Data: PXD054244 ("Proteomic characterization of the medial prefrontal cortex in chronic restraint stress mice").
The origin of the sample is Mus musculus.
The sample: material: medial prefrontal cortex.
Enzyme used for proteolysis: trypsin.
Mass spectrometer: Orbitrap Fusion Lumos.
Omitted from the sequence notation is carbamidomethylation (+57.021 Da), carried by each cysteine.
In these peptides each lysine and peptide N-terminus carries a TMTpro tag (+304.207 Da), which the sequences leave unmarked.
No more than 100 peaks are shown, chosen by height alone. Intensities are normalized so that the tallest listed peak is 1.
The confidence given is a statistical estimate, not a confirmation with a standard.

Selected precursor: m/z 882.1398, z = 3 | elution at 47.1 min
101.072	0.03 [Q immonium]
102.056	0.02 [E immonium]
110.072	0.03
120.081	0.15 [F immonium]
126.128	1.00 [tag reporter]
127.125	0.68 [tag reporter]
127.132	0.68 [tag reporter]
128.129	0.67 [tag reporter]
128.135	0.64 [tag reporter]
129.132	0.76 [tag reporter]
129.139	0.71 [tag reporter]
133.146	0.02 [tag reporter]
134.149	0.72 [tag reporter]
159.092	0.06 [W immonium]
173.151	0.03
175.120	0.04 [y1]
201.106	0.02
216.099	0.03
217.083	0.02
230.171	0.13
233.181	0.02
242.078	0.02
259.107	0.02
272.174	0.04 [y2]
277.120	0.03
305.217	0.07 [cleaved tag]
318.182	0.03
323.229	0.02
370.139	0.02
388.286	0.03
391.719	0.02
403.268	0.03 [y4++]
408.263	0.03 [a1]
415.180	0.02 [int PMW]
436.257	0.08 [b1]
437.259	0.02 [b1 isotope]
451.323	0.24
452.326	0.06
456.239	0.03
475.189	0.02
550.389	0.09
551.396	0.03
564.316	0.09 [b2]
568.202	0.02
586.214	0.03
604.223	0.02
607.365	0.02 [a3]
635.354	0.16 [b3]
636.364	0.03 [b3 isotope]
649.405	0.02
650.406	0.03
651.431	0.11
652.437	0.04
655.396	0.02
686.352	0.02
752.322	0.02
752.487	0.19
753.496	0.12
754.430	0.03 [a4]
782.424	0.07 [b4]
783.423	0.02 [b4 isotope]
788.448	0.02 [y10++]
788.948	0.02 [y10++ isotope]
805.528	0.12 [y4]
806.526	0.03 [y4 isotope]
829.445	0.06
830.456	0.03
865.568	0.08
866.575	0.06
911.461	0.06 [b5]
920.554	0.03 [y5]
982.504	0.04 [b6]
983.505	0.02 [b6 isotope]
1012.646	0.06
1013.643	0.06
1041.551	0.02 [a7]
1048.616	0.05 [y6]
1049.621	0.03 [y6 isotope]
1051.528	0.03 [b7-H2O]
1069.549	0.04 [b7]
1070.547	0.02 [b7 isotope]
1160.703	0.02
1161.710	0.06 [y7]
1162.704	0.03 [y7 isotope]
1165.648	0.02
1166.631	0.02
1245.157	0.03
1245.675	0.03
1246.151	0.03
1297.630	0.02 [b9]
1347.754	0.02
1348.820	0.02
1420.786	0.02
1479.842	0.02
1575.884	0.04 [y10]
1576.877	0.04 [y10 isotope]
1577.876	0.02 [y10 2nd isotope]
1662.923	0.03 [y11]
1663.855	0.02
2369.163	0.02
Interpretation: MQAFEASPMWLQDTKPR
Match confidence: firm, 99%
Mods: only the fixed ones
Molecular formula: C106[13C]14H188N26[15N]4O32S2
Monoisotopic mass: 2643.3798 Da
Mass error: +6.7 ppm
Matched intensity: 78%
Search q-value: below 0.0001
Species: Mus musculus
Observed mass: 2643.398 Da